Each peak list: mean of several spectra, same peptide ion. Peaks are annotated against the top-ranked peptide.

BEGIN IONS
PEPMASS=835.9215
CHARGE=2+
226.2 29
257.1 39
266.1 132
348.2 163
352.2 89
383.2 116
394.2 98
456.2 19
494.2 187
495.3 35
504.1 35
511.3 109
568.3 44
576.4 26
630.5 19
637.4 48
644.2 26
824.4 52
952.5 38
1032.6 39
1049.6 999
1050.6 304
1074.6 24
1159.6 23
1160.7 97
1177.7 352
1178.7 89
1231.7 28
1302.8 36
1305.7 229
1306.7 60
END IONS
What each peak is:
348.2,b3-H2O
352.2,y3-NH3
494.2,b4
495.3,b4 iso1
568.3,y5
824.4,y7
952.5,y8
1032.6,y9-NH3
1049.6,y9
1050.6,y9 iso1
1159.6,y10-H2O
1160.7,y10-NH3
1177.7,y10
1178.7,y10 iso1
1231.7,b10
1302.8,b11
1305.7,y11
1306.7,y11 iso1
Call: DLHQQPQQQQAPPR, near certain
Modifications: none | Elemental formula: C70H111N25O23 | Calculated mass: 1669.8285 Da | Explained intensity: 80%

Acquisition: Sample species: Zea mays. The spectra were recorded with HCD fragmentation. Low-resolution MS/MS; allow 0.5 m/z on fragment masses.